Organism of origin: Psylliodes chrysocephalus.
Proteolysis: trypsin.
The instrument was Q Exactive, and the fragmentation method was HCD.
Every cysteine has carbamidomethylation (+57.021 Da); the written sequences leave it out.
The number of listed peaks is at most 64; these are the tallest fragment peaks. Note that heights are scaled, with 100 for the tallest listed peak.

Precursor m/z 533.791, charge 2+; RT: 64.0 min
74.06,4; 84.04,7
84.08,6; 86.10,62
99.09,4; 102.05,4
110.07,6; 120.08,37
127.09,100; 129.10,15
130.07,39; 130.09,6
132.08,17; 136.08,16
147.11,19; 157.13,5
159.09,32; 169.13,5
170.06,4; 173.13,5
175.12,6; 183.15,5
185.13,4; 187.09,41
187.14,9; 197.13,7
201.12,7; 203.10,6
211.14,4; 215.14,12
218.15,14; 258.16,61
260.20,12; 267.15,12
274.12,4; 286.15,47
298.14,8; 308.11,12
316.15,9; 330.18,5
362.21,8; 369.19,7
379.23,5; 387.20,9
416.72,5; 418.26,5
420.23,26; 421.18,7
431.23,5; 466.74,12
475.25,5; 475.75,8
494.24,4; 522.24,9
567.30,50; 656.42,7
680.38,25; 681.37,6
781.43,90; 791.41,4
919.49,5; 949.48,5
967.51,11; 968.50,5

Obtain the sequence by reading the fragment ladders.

In neutral form, the 2+ precursor at m/z 533.791 has a mass of 1065.567 Da.

y series, read from the C-terminus, beginning at water plus a proton (19.018):
y1 147.11: +128.09 = K
y2 260.20: +113.09 = L/I
y3 420.23: +160.03 = C(+57.02)
y4 567.30: +147.07 = F
y5 680.38: +113.08 = L/I
y6 781.43: +101.05 = T
y7 967.51: +186.08 = W
Between the last y ion and the whole peptide (MH+): 99.06 = V

b ions in order from the N-terminus, measured from a proton (1.007):
b2 286.15: +285.14 = tentatively E + R, or V + W, order unknown
b3 387.20: +101.05 = T

Assigned peptide VWTIFCLK, theoretical mass 1065.568 Da. The masses do not tell L from I, so that choice is not read from the ladders.

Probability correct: 0.99
Explained peaks: 781.43 is y6, 86.10 is imm. L/I, 258.16 is a2, 567.30 is y4, 286.15 is b2, 120.08 is imm. F, 159.09 is imm. W, 420.23 is y3, 680.38 is y5, 147.11 is y1, 129.10 is y1-H2O, 260.20 is y2, 308.11 is int. FC, 215.14 is int. TI, 967.51 is y7, 387.20 is b3, 187.14 is int. TI-CO, 522.24 is int. TIFC, 475.75 is y7-NH3++, 362.21 is int. TIF, 369.19 is b3-H2O, 197.13 is int. TI-H2O, 84.08 is imm. K-NH3, 130.09 is y1-NH3, 475.25 is y7-H2O++, 274.12 is int. CL, 74.06 is imm. T